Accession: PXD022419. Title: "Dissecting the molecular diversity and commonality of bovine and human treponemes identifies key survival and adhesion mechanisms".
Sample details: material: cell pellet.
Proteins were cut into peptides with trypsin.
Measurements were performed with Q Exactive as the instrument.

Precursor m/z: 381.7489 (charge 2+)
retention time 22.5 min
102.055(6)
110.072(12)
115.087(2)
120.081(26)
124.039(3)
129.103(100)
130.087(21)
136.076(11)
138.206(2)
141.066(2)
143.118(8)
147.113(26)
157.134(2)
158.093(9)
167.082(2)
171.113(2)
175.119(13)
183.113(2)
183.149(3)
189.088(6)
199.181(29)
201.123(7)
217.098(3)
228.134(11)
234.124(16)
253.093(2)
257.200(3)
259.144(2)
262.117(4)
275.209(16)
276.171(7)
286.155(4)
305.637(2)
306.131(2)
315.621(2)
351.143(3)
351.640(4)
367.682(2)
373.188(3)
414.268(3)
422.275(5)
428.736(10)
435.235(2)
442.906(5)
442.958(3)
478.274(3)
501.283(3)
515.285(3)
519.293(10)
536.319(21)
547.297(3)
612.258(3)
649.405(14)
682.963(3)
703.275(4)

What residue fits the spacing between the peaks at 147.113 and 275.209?
Taking the difference yields 128.096, in agreement with lysine (K), residue mass 128.095.

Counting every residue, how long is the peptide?
Peptide length = 7 residues.

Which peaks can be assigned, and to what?
- 147.113: y1 +K
- 275.209: y2 +K
- 422.275: y3 +F
- 649.405: y6 +GGL
- 171.113: b2 +LG
- 228.134: b3 +G
- 129.103: y1-H2O
- 130.087: y1-NH3
- 143.118: a2
- 120.081: immonium F

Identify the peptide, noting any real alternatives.
LGGLFKK [confident]

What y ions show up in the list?
y1, y2, y3 and y6.